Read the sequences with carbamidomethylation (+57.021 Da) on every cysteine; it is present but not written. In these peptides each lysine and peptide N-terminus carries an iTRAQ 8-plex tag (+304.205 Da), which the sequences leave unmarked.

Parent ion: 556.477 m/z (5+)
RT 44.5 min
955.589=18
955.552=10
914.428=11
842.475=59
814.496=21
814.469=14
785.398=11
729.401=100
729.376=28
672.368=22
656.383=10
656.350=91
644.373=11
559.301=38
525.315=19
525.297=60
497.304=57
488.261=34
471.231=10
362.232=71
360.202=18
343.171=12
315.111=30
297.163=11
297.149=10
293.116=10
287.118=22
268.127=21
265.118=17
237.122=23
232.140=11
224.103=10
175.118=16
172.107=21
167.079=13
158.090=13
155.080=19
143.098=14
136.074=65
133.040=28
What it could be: {"GYFGLIFPGCPSTYEEPAQQGR": 0.99}
PTMs: only the fixed ones | Calculated mass: 2777.3426 Da | Explained intensity: 67% | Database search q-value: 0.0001 | Observed mass: 2777.349 Da | Stretches of unproven order: F7-Y14
Ions assigned: 175.118 [y1]; 232.140 [y2]; 360.202 [y3]; 488.261 [y4]; 559.301 [y5]; 656.350 [y6]; 785.398 [y7]; 914.428 [y8]; 362.232 [b1]; 525.297 [b2]; 672.368 [b3]; 729.376 [b4]; 842.475 [b5]; 955.552 [b6]; 158.090 [y1-NH3]; 343.171 [y3-NH3]; 471.231 [y4-NH3]; 497.304 [a2]; 644.373 [a3]; 237.122 [internal-TY-CO]; 265.118 [internal-TY]; 315.111 [internal-PGC]; 136.074 [immonium Y]

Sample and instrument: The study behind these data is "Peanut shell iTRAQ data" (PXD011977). Origin (species): Arachis hypogaea. Sample conditions: run type: fraction series; material: shell; extract: high-pH reversed-phase peptide fraction; itraq channels: mixed treatment conditions. The proteins underwent trypsin digestion. The instrument used was TripleTOF 5600.